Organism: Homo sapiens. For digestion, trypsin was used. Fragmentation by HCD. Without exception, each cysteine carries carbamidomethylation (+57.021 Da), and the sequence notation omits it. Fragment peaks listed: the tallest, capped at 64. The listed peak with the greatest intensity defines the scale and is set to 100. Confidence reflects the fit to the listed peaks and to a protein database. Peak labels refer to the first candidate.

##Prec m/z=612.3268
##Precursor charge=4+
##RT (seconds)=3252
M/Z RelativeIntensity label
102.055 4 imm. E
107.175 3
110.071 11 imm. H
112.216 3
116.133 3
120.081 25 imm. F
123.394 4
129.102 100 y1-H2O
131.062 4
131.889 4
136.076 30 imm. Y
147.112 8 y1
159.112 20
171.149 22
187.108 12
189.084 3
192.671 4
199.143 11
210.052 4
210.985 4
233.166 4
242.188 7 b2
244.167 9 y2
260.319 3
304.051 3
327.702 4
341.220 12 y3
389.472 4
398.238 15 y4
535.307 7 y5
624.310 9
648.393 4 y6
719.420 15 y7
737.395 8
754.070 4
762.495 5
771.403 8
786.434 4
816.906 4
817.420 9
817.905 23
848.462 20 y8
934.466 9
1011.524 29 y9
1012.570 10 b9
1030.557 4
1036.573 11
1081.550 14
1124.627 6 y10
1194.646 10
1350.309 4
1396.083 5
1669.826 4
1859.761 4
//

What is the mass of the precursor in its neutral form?
Result 2445.278 Da; calc: (m/z − 1.00728) × 4.

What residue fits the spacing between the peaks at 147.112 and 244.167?
The spacing of 97.055 matches proline (P), whose residue mass is 97.053.

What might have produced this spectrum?
IKPM[+15.9949]VRDGVYFLYEALHGPPK (prob. 99%)